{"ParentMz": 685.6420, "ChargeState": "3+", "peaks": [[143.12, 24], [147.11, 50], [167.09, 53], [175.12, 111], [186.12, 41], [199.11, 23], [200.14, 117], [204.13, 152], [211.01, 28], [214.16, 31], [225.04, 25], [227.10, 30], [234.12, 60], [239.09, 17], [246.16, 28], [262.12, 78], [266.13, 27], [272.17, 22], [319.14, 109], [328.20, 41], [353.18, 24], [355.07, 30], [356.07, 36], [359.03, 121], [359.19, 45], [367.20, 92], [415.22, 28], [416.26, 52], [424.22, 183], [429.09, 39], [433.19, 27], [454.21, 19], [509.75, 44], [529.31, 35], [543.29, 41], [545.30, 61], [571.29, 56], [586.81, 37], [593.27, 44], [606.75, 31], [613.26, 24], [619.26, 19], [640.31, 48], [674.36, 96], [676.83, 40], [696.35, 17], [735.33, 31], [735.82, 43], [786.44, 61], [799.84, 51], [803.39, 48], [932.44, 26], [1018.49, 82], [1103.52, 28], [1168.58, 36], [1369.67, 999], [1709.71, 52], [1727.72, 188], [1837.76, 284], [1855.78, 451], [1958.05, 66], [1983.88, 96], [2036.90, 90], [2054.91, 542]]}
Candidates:
1. AKQEEKEEEEEEEAVAR with a sodium ion in place of a proton (+21.982 Da) (unlocalised): good
Ions assigned: precursor = 2054.91, y15 = 1855.78, y15-H2O = 1837.76, y14 = 1727.72, b2 = 200.14, y1 = 175.12, y16 = 1983.88, y5 = 545.30, y4 = 416.26, y14-H2O = 1709.71, y13++ = 799.84, y7 = 803.39, y12++ iso1 = 735.82, b3 = 328.20, y10++ = 606.75, y12++ = 735.33, y2 = 246.16, y8 = 932.44, y15+++ = 619.26

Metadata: Taxon: Mus musculus. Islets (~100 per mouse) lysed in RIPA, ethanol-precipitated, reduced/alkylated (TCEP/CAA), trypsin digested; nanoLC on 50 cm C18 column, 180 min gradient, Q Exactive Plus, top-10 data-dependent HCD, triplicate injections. Recorded for this sample: strain: NOD; material: pancreatic islets. The proteins were cleaved with trypsin. These are deconvoluted peaks, so an ion of higher charge, the precursor included, can appear at its 1+ m/z.